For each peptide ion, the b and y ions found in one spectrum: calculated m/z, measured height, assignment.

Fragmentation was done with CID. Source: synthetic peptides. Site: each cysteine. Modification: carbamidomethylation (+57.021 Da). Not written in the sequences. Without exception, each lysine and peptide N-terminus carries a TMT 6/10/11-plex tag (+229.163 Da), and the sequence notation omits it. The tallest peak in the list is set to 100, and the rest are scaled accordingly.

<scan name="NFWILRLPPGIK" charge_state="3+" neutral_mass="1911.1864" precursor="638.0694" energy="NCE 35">
<moz>322.22 344.21 370.75 376.28 489.36 491.28 505.34 530.32 546.38 561.88 586.86 618.42 643.43 677.36 683.91 711.46 712.42 740.49 768.97 785.00 790.44 853.57 903.53 1059.63 1122.76 1172.71</moz>
<I>5 9 23 22 8 10 5 100 18 10 26 7 22 15 3 20 15 71 11 29 28 18 10 4 1 4</I>
<assignment>"y4++" "b1+" "y5++" "y1+" "y2+" "b2+" "y7++" "b6++" "y3+" "y8++" "b7++" "y9++" "y4+" "b3+" "b9++" "y10++" "b10++" "y5+" "b11++" "y11++" "b4+" "y6+" "b5+" "b6+" "y8+" "b7+"</assignment>
</scan>

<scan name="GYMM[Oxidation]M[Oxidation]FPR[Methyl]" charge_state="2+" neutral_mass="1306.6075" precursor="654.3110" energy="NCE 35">
<moz>189.13 286.19 287.19 290.65 433.26 450.26 511.22 580.29 581.30 728.33 858.37 875.37 1021.43 1022.43 1119.49</moz>
<I>3 18 10 1 18 20 3 17 5 25 9 33 18 100 18</I>
<assignment>"y1+" "y2+" "b1+" "y4++" "y3+" "b2+" "y7++" "y4+" "b3+" "b4+" "y6+" "b5+" "y7+" "b6+" "b7+"</assignment>
</scan>

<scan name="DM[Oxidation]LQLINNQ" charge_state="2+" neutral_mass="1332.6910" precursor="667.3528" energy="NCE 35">
<moz>261.12 345.20 375.16 488.25 601.33 605.32 729.39 733.38 842.47 846.46 959.54 989.51 1073.59 1187.63</moz>
<I>6 12 29 12 15 9 6 26 29 35 100 3 15 9</I>
<assignment>"y2+" "b1+" "y3+" "y4+" "y5+" "b3+" "y6+" "b4+" "y7+" "b5+" "b6+" "y8+" "b7+" "b8+"</assignment>
</scan>

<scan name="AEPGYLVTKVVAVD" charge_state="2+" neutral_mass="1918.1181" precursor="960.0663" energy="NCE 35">
<moz>301.21 430.25 527.30 530.33 584.32 709.43 745.45 747.39 758.96 808.49 809.97 844.01 859.55 860.47 893.55 1059.66 1060.59 1172.75 1335.81 1489.88 1618.93</moz>
<I>3 19 1 2 1 23 9 5 31 70 1 100 4 8 84 4 4 3 1 17 2</I>
<assignment>"b1+" "b2+" "b3+" "y8++" "b4+" "b9++" "y12++" "b5+" "b10++" "b11++" "y13++" "b12++" "y6+" "b6+" "b13++" "y8+" "b8+" "y9+" "y10+" "y12+" "y13+"</assignment>
</scan>

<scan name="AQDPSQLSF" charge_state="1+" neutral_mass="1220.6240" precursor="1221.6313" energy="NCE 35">
<moz>429.27 544.29 678.35 728.38 856.44 921.43 969.52 1056.55</moz>
<I>8 100 4 5 28 1 43 32</I>
<assignment>"b2+" "b3+" "y6+" "b5+" "b6+" "y8+" "b7+" "b8+"</assignment>
</scan>